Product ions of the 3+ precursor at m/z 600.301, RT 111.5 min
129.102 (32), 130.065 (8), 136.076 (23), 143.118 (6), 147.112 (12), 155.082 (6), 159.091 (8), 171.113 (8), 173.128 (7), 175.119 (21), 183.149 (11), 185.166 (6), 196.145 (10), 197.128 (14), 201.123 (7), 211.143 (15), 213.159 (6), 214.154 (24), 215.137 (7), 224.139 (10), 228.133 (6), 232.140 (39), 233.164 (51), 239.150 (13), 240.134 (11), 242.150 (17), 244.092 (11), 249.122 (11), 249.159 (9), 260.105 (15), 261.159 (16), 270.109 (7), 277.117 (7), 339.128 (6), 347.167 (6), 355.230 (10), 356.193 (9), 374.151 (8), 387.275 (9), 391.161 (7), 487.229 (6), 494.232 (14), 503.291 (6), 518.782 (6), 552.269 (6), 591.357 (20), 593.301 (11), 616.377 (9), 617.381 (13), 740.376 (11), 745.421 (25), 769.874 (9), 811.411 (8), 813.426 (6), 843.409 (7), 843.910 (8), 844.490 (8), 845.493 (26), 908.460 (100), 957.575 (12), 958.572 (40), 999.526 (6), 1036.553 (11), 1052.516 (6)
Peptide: IFENMQKPAFVFDGR [very strong, 99%]
PTMs: none; Elemental formula: C83H123N21O22S; Intensity explained: 38%; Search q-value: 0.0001; Neutral mass: 1797.881 Da; Residues whose order the peaks leave open: E3-Q6
Marked peaks:
129.102 32 none
130.065 8 none
136.076 23 none
143.118 6 none
147.112 12 none
155.082 6 none
159.091 8 none
171.113 8 none
173.128 7 none
175.119 21 y1
183.149 11 none
185.166 6 none
196.145 10 none
197.128 14 none
201.123 7 none
211.143 15 none
213.159 6 none
214.154 24 none
215.137 7 none
224.139 10 none
228.133 6 none
232.140 39 y2
233.164 51 a2
239.150 13 none
240.134 11 none
242.150 17 none
244.092 11 none
249.122 11 none
249.159 9 none
260.105 15 none
261.159 16 b2
270.109 7 none
277.117 7 none
339.128 6 none
347.167 6 y3
355.230 10 none
356.193 9 none
374.151 8 internal NMQ
387.275 9 none
391.161 7 internal FEN
487.229 6 none
494.232 14 y4
503.291 6 none
518.782 6 y9 2+
552.269 6 none
591.357 20 none
593.301 11 y5
616.377 9 none
617.381 13 none
740.376 11 y6
745.421 25 none
769.874 9 y13 2+
811.411 8 y7
813.426 6 none
843.409 7 y14 2+
843.910 8 y14 2+ 13C
844.490 8 none
845.493 26 none
908.460 100 y8
957.575 12 none
958.572 40 none
999.526 6 none
1036.553 11 y9
1052.516 6 none
Another precursor seems to contribute: QLLVELQSLR, charge 2, m/z 599.86; its peaks: b2 (242.150), b3 (355.230), y4 (503.291), y5 (616.377), y6 (745.421), y7 (844.490), y8 (957.575)

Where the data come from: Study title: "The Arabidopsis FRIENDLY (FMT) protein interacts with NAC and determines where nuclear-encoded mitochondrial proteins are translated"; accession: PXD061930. In terms of species, the sample is from Arabidopsis thaliana. Sample conditions: material: seedlings; time: 8 days growth, 6 h biotin labelling; medium: liquid medium; extract: streptavidin-purified biotinylated proteins, on-bead trypsin digest. Protein digestion was performed with trypsin. Mass spectrometer used: Q Exactive Plus.